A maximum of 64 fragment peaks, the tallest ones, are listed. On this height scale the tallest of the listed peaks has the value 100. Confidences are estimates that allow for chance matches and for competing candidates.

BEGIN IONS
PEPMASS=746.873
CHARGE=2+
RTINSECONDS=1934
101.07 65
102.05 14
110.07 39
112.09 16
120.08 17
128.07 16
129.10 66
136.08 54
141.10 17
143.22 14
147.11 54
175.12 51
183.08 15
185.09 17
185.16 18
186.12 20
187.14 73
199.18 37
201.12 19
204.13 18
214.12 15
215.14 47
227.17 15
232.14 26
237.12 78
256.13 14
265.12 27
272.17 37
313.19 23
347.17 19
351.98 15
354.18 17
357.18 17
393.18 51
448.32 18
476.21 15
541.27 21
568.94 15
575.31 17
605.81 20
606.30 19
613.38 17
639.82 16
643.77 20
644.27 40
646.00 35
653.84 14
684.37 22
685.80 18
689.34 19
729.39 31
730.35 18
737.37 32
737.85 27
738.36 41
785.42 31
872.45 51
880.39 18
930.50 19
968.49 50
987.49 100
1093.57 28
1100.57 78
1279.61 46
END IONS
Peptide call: TYQIDSGDVK[GG]PR (99%)
Mods: a diglycine remnant of ubiquitin on K10
Formula: C63H101N19O23
Calculated monoisotopic mass: 1491.7318 Da
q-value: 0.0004
Neutral mass: 1491.731 Da
Explained peaks: {"imm. Q": 101.07, "imm. R-NH3": 112.09, "imm. Y": 136.08, "y1": 175.12, "a2": 237.12, "b2": 265.12, "y2": 272.17, "internal QID": 357.18, "b3": 393.18, "y10-H2O 2+": 605.81, "y10-NH3 2+": 606.30, "y4": 613.38, "parent-NH3 2+": 738.36, "y6": 785.42, "y7": 872.45, "y8": 987.49, "y9": 1100.57}

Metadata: The sample was prepared from Arabidopsis thaliana. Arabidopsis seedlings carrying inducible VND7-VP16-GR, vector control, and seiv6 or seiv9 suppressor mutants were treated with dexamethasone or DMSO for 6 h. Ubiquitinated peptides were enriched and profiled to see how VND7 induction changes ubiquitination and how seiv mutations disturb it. Sample details: material: seedling; treatment: dexamethasone (DEX); dose: 10 uM; time: 6 h; medium: Murashige and Skoog medium; extract: ubiquitin remnant (K-ε-GG) peptide immunoprecipitation. Peptides were produced with trypsin as the protease. For these measurements the instrument was Q Exactive Plus and fragmentation was done by HCD.